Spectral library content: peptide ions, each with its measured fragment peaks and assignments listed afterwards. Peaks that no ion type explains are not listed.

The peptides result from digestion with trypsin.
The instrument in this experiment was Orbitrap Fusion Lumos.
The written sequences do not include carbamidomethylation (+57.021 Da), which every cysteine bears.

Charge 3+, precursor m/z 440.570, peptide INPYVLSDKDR
<pre>
{136.076, 181} Y immonium
{175.119, 257} y1
{200.139, 67} a2
{211.107, 136} b2-NH3
{228.134, 136} b2
{233.128, 581} PY-CO internal
{261.124, 597} PY internal
{290.145, 54} y2
{310.652, 36} y5^2
{360.190, 223} PYV internal
{375.166, 60} NPY internal
{418.240, 254} y3
{533.269, 117} y4
{620.298, 499} y5
{733.382, 1000} y6
{832.449, 914} y7
{995.514, 509} y8
{1092.566, 476} y9
</pre>
Match confidence: confident, 99%

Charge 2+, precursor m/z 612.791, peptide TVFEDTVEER
<pre>
{120.081, 191} F immonium
{173.128, 827} a2
{175.119, 73} y1
{201.123, 229} b2
{249.123, 115} FE-CO internal
{277.118, 88} FE internal
{304.161, 96} y2
{348.191, 23} b3
{392.142, 35} FED internal
{433.203, 54} y3
{493.192, 15} FEDT internal
{532.272, 55} y4
{633.319, 229} y5
{730.331, 20} y6-H2O
{731.320, 12} y6-NH3
{748.345, 393} y6
{859.373, 62} y7-H2O
{877.388, 334} y7
{1006.440, 47} y8-H2O
{1024.455, 1000} y8
</pre>
Match confidence: confident, 99%